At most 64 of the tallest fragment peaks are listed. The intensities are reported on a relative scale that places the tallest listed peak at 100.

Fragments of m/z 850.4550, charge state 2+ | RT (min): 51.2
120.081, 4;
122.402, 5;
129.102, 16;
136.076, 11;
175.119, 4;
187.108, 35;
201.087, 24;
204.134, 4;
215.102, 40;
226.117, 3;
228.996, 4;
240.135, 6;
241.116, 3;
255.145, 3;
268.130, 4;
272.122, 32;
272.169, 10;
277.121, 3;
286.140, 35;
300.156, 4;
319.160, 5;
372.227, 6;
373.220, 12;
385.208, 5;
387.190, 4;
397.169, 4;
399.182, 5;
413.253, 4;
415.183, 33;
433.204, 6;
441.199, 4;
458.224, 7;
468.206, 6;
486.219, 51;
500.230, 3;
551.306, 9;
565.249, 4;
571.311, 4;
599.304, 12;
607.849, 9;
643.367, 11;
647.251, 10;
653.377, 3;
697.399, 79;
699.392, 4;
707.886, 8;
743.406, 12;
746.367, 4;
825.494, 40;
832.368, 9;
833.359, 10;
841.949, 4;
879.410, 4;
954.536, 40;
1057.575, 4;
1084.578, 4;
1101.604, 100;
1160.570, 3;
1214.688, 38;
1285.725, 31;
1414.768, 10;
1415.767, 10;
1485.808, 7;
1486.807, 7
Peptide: DVAEAIFEKPNITPR
Certainty: almost certain
Modified residues: none
Chemical formula: C76H122N20O24
Mass error: +0.8 ppm
Cleavages seen: 11 of 14
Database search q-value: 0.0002
Order not fixed by the main ion series: D1-V2, P10-I12
Ion assignments:
- y1, 175.119
- y2, 272.169
- y3, 373.220
- y6, 697.399
- y7, 825.494
- y7++, 413.253
- y8, 954.536
- y9, 1101.604
- y9++, 551.306
- y10, 1214.688
- y10++, 607.849
- y11, 1285.725
- y11++, 643.367
- y12, 1414.768
- y12++, 707.886
- y13, 1485.808
- y13++, 743.406
- b2, 215.102
- b3, 286.140
- b4, 415.183
- b5, 486.219
- b6, 599.304
- b7, 746.367
- y2-NH3, 255.145
- y9-NH3, 1084.578
- b3-H2O, 268.130
- b4-H2O, 397.169
- b5-H2O, 468.206
- a2, 187.108
- a4, 387.190
- a5, 458.224
- a6, 571.311
- internal-AE, 201.087
- internal-AEA, 272.122
- internal-FE, 277.121
- internal-VAE, 300.156
- internal-AEAI, 385.208
- immonium F, 120.081
- y12 isotope, 1415.767
- y13 isotope, 1486.807

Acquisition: Experimental condition: organism: Metallosphaera javensis and Candidatus Micrarchaeota ARM-1; material: whole cells; treatment: co-culture with symbiont ARM-1. The proteins had been digested by trypsin. MS2 spectra: HCD, acquired on Orbitrap Exploris 480.